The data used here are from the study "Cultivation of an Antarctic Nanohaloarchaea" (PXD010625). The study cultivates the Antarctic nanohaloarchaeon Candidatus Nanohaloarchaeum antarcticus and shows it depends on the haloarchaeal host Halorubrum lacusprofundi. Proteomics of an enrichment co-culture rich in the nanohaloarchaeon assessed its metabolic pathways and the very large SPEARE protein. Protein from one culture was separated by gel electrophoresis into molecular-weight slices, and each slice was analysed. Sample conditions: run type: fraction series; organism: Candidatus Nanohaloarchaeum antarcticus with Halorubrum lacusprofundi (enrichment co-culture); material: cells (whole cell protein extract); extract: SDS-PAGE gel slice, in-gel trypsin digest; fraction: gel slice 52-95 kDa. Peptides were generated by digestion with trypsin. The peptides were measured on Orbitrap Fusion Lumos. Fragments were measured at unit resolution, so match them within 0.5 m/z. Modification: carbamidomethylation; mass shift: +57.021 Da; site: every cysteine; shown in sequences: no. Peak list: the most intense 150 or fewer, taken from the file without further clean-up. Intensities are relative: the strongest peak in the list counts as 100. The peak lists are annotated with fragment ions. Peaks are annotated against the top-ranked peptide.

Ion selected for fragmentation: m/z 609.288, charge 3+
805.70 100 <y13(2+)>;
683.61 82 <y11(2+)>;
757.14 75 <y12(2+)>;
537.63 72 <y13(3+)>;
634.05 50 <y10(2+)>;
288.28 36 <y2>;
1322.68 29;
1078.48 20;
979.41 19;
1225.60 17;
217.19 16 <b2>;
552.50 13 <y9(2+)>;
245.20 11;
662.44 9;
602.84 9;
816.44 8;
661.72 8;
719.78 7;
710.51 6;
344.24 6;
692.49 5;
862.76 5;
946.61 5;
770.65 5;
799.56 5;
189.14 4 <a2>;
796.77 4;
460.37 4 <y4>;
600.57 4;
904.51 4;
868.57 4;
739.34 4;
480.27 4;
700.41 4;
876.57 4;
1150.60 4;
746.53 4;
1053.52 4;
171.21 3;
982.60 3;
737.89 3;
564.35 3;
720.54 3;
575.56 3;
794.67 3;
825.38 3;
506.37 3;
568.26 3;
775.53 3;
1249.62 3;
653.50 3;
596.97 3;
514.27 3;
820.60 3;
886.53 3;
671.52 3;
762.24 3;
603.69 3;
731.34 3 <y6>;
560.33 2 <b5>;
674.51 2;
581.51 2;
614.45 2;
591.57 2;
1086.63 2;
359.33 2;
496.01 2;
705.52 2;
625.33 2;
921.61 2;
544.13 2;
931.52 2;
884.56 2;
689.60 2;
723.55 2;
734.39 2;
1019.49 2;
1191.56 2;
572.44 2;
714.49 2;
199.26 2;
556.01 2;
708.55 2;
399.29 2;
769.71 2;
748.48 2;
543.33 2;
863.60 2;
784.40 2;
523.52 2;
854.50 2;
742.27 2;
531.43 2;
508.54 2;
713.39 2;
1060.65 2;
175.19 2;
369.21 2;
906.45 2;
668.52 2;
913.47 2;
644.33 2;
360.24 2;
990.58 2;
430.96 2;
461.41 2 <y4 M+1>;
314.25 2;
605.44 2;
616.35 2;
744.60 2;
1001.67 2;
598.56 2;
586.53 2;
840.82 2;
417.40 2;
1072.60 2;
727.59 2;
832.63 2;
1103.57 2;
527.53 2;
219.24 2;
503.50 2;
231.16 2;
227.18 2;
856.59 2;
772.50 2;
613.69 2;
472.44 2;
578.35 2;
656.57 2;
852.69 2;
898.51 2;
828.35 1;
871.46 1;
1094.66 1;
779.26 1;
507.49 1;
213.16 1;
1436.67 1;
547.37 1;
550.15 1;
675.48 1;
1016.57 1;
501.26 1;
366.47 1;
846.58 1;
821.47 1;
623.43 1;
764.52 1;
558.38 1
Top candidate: TDPFVYGWERDGDLR (prob. 99%)
PTMs: none
Monoisotopic mass: 1824.8431 Da
Matched intensity: 51%
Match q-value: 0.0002
Order taken from the database: T1-D2, G7-E9, R10-D11, G12-D13, L14-R15